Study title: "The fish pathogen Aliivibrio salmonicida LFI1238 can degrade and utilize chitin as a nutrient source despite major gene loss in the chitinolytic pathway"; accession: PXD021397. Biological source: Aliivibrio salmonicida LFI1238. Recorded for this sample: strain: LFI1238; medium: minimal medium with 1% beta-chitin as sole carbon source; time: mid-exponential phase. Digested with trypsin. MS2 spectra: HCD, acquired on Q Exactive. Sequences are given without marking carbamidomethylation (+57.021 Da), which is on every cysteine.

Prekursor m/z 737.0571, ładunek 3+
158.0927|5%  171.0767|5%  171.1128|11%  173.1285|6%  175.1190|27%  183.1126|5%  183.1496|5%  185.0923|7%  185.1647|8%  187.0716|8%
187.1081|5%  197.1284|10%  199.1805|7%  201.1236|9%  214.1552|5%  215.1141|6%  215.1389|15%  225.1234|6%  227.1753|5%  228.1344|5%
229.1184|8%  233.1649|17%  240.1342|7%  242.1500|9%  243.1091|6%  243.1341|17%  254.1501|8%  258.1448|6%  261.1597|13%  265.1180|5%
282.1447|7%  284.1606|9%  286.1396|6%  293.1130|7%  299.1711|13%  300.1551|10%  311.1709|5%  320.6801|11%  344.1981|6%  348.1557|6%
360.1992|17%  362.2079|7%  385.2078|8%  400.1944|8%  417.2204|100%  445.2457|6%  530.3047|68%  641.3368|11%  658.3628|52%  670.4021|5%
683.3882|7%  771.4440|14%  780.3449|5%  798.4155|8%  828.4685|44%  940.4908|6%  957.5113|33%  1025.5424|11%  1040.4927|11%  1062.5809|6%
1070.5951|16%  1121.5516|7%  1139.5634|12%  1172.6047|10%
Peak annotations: 417.22 (y5) | 530.30 (y6) | 658.36 (y7) | 828.47 (y9) | 957.51 (y10) | 175.12 (y1) | 233.16 (a2) | 360.20 (y4) | 243.13 (internal EL) | 1070.60 (y11) | 215.14 (internal EL-CO) | 771.44 (y8) | 261.16 (b2) | 299.17 (internal GLQ) | 1139.56 (b10) | 1040.49 (b9) | 171.11 (internal LG) | 641.34 (y7-NH3) | 300.16 (internal ELG) | 242.15 (internal LQ) | 400.19 (y5-NH3) | 385.21 (internal LGDV) | 187.07 (internal EG) | 282.14 (internal ELG-H2O) | 293.11 (internal YE) | 362.21 (b3) | 1121.55 (b10-H2O) | 940.49 (y10-NH3) | 445.25 (b4-H2O) | 225.12 (internal EL-H2O) | 286.14 (internal LGD) | 344.20 (b3-H2O) | 243.11 (internal GGGA) | 265.12 (internal TY) | 214.16 (internal LQ-CO) | 228.13 (internal IGG) | 158.09 (y1-NH3)
Sequence: LFTTYELGDVLEGLQIGGGAR [almost certain, 99%]
Mods: none
Elemental formula: C99H157N25O32
Calculated mass: 2208.1426 Da
Mass error: +3.1 ppm
Share of listed intensity explained: 77%
Cleavages seen: 12 of 20
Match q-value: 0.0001
Taxon: Aliivibrio salmonicida